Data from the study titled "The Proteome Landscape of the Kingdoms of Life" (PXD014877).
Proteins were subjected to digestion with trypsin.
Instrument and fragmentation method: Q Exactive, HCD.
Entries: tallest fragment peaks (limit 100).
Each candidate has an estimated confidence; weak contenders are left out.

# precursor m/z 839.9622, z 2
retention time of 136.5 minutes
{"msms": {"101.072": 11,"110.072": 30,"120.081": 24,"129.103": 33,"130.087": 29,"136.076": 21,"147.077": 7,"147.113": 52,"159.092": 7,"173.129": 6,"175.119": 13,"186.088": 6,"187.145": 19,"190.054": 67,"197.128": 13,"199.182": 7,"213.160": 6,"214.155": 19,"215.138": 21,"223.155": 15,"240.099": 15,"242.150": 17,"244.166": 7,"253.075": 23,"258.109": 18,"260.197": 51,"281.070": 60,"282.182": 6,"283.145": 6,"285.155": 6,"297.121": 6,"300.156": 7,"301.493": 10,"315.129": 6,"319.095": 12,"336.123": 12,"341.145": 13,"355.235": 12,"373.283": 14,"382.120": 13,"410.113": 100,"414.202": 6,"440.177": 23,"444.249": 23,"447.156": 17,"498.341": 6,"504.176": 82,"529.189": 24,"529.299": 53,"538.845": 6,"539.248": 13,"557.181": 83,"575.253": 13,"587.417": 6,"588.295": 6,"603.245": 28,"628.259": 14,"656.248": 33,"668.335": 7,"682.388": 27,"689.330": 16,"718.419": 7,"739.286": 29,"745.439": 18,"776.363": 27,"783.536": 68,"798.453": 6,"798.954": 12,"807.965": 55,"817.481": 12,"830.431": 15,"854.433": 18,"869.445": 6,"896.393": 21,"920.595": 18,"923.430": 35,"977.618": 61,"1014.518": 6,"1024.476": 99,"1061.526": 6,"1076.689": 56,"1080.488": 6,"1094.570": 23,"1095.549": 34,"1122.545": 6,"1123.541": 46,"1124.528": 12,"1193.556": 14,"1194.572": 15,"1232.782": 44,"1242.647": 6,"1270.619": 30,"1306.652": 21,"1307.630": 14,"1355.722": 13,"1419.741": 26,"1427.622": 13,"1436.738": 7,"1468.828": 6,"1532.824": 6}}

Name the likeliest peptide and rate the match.
[Acetyl]-M[Oxidation]EQGVVGHPVTLIIK 99%

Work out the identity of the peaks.
b4+ = 504.176, y7+ = 783.536, b1+ = 190.054, y9+ = 977.618, y10+ = 1076.689, prec-CH4SO++ = 807.965, y1+ = 147.113, y2+ = 260.197, y12+ = 1232.782, y1-H2O+ = 129.103, imm(H) = 110.072, y1-NH3+ = 130.087, b5+ = 603.245, b13+ = 1419.741, b4-CH4SO+ = 440.177, b8+ = 896.393, b12+ = 1306.652, y8+ = 920.595, y14++ = 745.439, b3+ = 447.156, b11+ = 1193.556, y3+ = 373.283, b5-CH4SO+ = 539.248, a5+ = 575.253, b2+ = 319.095, imm(Q) = 101.072, b14+ = 1532.824, b14-CH4SO+ = 1468.828, y5+ = 587.417, int. EQGV = 414.202, y10++ = 538.845, int. EQG-H2O = 297.121, int. EQG = 315.129, int. QGV = 285.155, b12-CH4SO+ = 1242.647